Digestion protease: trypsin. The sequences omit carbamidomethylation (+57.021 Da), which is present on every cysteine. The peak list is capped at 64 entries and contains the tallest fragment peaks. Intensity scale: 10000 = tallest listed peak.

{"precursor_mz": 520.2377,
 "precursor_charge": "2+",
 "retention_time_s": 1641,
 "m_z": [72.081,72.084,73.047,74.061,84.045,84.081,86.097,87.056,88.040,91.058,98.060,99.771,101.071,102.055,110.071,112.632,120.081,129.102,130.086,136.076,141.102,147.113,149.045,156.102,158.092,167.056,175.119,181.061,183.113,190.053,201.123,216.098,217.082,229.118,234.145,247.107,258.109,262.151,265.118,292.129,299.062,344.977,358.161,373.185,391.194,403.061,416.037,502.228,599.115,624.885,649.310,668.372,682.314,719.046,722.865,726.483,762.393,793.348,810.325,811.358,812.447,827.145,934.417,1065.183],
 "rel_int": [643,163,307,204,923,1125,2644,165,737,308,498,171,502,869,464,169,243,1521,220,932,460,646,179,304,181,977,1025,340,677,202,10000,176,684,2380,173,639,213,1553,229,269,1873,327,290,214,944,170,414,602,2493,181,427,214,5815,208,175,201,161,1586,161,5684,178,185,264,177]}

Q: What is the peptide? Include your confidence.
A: DLEYQESR [0.99]

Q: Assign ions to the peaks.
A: 84.045 Imm-E-18 | 86.097 Imm-L/I | 88.040 a1 | 101.071 Imm-Q | 102.055 Imm-E | 136.076 Imm-Y | 158.092 y1-17 | 175.119 y1 | 201.123 a2 | 217.082 int. ES | 229.118 b2 | 258.109 int. QE | 262.151 y2 | 292.129 int. YQ | 358.161 b3 | 373.185 y3-18 | 391.194 y3 | 502.228 y4-17 | 682.314 y5 | 793.348 y6-18 | 811.358 y6

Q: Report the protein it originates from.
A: Spectrin alpha chain (A0A5K4F8H0), residues 199 to 206.

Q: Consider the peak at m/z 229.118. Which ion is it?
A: The ion b2 accounts for m/z 229.118: the first 2 residues (DL), charge 1+.

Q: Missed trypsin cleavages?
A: No.